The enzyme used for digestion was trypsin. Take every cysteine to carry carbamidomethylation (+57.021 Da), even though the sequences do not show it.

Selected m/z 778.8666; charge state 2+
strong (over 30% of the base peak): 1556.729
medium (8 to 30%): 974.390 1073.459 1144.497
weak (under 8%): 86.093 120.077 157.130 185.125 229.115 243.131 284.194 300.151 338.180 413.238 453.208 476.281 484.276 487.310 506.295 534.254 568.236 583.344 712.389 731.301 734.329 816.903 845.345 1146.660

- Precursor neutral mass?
  1555.719 Da, from (m/z − 1.00728) × 2.

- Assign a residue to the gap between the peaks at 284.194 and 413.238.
  Gap 129.044: glutamate (E), residue mass 129.043.

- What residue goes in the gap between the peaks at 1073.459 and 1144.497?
  For a gap of 71.038, the match is alanine (A), with residue mass 71.037.

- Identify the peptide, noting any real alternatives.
  AIVEAVENYDDYR
Confidence: confident

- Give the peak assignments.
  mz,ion
185.125,b2
284.194,b3
338.180,y2
413.238,b4
453.208,y3
484.276,b5
568.236,y4
583.344,b6
712.389,b7
731.301,y5
734.329,y12-H2O²⁺
845.345,y6
974.390,y7
1073.459,y8
1144.497,y9
1556.729,p